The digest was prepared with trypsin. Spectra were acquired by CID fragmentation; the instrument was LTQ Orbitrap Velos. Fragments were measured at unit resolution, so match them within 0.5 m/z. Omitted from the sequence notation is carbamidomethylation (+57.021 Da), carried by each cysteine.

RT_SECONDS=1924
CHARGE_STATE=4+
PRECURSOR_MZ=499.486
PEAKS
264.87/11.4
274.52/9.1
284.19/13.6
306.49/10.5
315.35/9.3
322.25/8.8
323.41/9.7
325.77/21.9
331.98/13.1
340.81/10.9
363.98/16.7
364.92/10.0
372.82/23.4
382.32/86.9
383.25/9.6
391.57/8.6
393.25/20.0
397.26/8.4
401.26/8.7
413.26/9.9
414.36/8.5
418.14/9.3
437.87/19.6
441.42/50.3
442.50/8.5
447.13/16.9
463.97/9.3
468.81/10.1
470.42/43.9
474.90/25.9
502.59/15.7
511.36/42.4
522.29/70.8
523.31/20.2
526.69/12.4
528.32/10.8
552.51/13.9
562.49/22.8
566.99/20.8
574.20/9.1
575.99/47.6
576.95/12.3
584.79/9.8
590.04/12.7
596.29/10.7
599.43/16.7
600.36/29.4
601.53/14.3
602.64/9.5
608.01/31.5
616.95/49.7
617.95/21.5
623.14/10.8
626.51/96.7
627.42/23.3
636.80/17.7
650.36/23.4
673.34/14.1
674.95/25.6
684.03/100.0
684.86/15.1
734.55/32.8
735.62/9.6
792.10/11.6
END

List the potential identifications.
KM[Oxidation]HDTDTEEEIKEAFR, probability 0.98

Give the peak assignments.
b(4)^2+	264.87
b(5)^2+	315.35
y(2)	322.25
b(6)^2+	372.82
y(6)^2+	382.32
y(3)	393.25
b(3)	413.26
y(8)^2+	511.36
y(4)	522.29
y(4) isotope	523.31
b(4)	528.32
b(9)^2+	552.51
y(9)^2+	575.99
b(15)^3+ or b(10)-H2O^2+	608.01
b(10)^2+	616.95
y(10)^2+	626.51
y(5)	650.36
b(11)^2+	673.34
y(11)^2+	684.03
y(12)^2+	734.55
y(13)^2+	792.10